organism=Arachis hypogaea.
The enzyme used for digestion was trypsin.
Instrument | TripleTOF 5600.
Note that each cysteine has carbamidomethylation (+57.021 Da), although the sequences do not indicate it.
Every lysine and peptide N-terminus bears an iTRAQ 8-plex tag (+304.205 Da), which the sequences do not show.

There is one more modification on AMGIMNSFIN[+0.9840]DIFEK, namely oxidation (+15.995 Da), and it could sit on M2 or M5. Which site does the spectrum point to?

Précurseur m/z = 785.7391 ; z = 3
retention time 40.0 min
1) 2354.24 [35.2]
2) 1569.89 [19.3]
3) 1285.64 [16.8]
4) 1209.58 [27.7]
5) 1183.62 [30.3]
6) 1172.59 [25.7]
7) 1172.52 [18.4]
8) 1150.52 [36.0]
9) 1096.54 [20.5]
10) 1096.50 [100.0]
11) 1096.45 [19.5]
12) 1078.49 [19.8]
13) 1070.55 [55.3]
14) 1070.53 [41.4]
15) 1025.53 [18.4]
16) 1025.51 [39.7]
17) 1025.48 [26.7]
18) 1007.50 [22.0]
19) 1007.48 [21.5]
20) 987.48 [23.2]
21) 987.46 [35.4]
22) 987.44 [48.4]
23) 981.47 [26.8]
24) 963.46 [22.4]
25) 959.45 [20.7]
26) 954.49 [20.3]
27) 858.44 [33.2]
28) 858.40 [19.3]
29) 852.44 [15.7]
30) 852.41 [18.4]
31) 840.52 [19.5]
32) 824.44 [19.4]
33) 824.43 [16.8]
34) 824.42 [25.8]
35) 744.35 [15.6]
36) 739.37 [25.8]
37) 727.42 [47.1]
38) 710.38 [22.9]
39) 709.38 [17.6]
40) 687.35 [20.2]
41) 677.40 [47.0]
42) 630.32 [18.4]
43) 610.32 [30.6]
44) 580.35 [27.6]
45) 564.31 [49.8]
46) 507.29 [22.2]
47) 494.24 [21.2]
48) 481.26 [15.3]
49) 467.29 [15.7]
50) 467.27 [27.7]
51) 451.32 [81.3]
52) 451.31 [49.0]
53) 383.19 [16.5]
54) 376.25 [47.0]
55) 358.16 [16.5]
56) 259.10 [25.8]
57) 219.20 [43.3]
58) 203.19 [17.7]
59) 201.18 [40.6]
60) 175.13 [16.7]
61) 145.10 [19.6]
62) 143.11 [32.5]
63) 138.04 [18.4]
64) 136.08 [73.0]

Take b2 at 507.29, b3 at 564.31 and b4 at 677.40: this evidence fits M5 and not M2. AMGIM[+15.9949]NSFIN[+0.9840]DIFEK, modified at M5.

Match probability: 90%
Peak labels:
376.25,b1
451.32,y1
507.29,b2
564.31,b3
677.40,b4
709.38,y9^2
727.42,y3
824.43,b5
840.52,y4
981.47,y14-18^2
1007.50,b7-18
1025.51,b7
1070.55,y6
1172.59,b8
1285.64,b9